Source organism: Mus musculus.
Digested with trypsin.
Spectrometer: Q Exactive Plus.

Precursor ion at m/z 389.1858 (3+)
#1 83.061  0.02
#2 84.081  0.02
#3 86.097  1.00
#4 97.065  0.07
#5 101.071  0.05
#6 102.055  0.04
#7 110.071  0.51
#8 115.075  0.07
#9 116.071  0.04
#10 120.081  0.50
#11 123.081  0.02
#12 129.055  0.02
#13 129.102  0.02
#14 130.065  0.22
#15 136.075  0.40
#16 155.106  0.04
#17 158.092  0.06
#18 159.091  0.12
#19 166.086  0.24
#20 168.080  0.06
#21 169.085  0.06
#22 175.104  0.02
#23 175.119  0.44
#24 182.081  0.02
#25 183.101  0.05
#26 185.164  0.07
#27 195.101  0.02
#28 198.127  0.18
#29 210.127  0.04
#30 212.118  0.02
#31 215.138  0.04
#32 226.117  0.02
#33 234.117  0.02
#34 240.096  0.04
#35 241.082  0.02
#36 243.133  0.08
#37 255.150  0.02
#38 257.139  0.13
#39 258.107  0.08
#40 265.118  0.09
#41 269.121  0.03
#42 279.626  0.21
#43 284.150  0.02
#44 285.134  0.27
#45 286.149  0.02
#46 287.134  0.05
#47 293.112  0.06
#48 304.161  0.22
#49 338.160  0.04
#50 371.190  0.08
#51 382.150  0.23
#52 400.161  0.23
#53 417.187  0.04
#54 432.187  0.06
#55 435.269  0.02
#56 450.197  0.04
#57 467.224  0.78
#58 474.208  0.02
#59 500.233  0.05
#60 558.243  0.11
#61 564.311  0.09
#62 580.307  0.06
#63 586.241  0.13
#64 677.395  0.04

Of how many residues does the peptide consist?
8 residues.

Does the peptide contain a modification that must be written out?
No, nothing to report.

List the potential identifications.
HFDWLYER (confidence 99%)

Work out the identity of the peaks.
86.10  imm. L/I
467.22  y3
110.07  imm. H
120.08  imm. F
175.12  y1
136.08  imm. Y
285.13  b2
400.16  b3
382.15  b3-H2O
304.16  y2
257.14  a2
586.24  b4
159.09  imm. W
558.24  a4
265.12  int(YE-CO)
293.11  int(YE)
580.31  y4
158.09  y1-NH3
287.13  y2-NH3
450.20  y3-NH3
102.06  imm. E
234.12  y3^2+
286.15  y2-H2O